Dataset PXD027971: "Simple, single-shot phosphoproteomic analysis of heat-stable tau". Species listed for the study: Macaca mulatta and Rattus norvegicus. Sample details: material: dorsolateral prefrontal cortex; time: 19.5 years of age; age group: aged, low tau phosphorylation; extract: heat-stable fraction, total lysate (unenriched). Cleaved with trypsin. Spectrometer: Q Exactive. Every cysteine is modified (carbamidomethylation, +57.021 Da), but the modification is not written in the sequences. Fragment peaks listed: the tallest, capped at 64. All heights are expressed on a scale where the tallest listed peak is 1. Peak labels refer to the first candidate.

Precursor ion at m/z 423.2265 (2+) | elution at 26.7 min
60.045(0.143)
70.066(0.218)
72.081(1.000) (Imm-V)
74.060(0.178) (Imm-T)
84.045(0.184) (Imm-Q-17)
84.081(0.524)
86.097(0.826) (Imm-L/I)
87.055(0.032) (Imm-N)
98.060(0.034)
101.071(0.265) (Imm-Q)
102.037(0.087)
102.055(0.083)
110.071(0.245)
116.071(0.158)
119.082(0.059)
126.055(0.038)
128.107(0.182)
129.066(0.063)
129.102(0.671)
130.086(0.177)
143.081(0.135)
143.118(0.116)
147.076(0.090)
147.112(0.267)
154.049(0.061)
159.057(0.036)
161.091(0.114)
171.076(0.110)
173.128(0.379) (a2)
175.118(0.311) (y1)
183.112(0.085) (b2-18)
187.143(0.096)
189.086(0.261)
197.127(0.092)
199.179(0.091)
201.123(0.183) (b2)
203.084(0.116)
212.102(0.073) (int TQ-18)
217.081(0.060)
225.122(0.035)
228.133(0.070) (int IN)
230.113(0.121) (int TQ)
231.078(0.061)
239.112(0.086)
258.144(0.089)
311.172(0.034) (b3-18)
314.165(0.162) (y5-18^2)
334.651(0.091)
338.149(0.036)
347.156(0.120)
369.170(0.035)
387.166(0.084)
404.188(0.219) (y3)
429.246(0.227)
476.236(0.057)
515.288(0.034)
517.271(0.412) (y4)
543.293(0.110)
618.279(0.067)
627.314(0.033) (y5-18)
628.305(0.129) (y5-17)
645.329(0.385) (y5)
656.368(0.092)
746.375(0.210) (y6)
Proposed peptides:
* VTQINDR (near certain, 99%)
Chemical formula: C34H60N12O13 | Cleavages seen: 5 of 6 | Neutral mass: 844.438 Da | Order not shown by the fragments: N5-D6